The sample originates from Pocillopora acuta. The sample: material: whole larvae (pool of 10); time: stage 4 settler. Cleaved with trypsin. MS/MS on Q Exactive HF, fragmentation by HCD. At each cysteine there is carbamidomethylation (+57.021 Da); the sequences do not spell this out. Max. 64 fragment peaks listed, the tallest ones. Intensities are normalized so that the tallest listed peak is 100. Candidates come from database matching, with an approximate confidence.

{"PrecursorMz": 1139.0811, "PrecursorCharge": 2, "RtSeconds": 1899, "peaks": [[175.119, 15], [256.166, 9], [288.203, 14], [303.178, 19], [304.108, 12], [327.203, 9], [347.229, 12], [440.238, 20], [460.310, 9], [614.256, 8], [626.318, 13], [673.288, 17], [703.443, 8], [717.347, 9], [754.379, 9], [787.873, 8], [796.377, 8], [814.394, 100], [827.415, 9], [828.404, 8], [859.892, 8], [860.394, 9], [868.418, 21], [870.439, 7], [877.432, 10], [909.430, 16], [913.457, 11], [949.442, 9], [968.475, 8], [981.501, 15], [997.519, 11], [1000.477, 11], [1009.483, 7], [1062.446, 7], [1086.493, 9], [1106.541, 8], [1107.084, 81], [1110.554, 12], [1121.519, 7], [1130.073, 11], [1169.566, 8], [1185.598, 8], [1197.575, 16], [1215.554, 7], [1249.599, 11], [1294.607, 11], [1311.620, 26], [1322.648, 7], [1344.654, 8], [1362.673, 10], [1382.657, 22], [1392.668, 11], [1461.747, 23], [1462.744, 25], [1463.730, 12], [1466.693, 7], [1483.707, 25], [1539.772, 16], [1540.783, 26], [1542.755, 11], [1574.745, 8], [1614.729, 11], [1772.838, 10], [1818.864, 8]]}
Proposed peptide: TREGNDLYHEM(ox)IVSGVISLK 90%
Modified residues: oxidation on M11
Intensity explained: 25%
Bonds covered: 9 of 19
Stretches of unproven order: T1-D6, L7-Y8, M11-V13, S14-G15, L19-K20
Assignments: 1107.084 p-CH4SO(2+), 673.288 b6, 909.430 b16(2+), 347.229 y3, 1000.477 b18-H2O(2+), 1130.073 p-H2O(2+), 860.394 b15(2+) isotope, 460.310 y4, 949.442 b8, 1086.493 b9, 787.873 b13(2+), 859.892 b15(2+), 1574.745 b13, 703.443 y7, 1009.483 b18(2+), 1215.554 b10